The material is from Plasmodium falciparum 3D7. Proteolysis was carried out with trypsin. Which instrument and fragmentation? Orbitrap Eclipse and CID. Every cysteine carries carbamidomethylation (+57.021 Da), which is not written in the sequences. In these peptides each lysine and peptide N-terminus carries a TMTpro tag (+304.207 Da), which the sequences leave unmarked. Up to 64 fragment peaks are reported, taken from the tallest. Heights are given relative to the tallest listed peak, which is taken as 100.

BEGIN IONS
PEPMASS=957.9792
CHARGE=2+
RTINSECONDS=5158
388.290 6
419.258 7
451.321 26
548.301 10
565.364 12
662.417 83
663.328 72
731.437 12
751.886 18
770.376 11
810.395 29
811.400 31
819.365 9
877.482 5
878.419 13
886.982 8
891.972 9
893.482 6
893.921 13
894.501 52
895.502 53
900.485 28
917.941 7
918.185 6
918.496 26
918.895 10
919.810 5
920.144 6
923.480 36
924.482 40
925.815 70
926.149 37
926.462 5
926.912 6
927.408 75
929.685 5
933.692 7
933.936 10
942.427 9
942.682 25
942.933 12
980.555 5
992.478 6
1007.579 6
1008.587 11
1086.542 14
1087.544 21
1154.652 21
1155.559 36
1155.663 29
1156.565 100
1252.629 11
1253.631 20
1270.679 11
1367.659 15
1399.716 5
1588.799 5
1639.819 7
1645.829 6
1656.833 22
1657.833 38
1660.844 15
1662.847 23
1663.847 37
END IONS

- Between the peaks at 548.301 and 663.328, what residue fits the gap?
  The difference is 115.027, which corresponds to aspartate (D), residue mass 115.027.

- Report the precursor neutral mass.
  Neutral mass: 1913.944 Da; formula: (m/z − 1.00728) × 2.

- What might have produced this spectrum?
  NEDFIYS(ph)PNK
Match probability: 0.99

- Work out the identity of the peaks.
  {"y3": 662.417, "b3": 663.328, "y5-H3PO4 13C": 895.502, "y5-H3PO4": 894.501, "b5 13C": 924.482, "b5": 923.480, "b7-H3PO4": 1155.559, "y4-H2O": 811.400, "b4": 810.395, "y7-H3PO4 13C": 1155.663, "y1": 451.321, "y7-H3PO4": 1154.652, "y6-H2O": 1087.544, "y8": 1367.659, "b6": 1086.542, "y4-H3PO4": 731.437, "y2": 565.364, "y7": 1252.629, "b2": 548.301, "b1": 419.258, "y6-H3PO4": 1007.579, "y5": 992.478}

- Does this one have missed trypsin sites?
  No, none.

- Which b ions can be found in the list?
  b1, b2, b3, b4, b5 and b6.